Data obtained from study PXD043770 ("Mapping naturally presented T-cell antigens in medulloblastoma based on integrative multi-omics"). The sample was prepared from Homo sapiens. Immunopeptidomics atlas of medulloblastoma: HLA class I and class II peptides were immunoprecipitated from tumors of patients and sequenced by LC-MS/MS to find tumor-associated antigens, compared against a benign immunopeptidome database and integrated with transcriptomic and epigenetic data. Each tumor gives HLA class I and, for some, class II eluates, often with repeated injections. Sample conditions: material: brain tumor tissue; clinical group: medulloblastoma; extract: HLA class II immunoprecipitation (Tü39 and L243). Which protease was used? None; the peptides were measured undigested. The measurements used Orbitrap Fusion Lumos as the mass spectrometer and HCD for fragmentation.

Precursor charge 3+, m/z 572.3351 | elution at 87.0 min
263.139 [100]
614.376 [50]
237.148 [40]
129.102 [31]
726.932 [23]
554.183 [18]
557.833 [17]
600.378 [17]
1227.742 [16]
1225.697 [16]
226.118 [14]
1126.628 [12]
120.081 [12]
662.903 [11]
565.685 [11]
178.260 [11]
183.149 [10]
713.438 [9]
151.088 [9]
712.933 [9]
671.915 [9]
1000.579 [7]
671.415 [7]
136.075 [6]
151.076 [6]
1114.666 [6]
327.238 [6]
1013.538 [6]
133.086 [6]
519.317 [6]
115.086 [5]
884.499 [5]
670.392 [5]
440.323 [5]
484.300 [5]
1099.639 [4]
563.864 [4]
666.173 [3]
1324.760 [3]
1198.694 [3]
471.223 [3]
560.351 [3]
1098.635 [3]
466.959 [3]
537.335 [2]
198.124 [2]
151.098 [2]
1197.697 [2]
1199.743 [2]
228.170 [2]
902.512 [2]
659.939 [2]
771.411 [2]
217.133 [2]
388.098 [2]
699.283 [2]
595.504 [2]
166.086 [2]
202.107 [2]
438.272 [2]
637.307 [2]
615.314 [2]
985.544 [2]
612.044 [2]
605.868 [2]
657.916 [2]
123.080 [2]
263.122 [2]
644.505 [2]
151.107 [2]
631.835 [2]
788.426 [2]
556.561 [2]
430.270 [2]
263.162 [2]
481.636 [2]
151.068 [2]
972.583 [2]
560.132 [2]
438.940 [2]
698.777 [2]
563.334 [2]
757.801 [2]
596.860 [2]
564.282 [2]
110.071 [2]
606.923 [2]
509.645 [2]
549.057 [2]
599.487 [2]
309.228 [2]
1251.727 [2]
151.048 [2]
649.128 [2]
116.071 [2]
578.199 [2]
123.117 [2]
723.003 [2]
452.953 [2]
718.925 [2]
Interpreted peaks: 120.081 imm(F), 166.086 y1, 228.170 b2, 263.139 y2, 309.228 b3-18, 327.238 b3, 440.323 b4, 471.223 y4-17, 484.300 b8^2, 557.833 b9^2, 605.868 b10-17^2, 614.376 b10^2, 662.903 b11^2, 726.932 b12^2, 1114.666 b9, 1199.743 a10, 1227.742 b10
Candidates: {"KVVLELERFLPQPF": "very high, 99%"}
Chemical formula: C83H131N19O20 | Monoisotopic mass: 1713.9818 Da | Source protein: N-acylethanolamine-hydrolyzing acid amidase (NAAA, Q02083) | Protein's organism: Homo sapiens | Observed mass: 1713.983 Da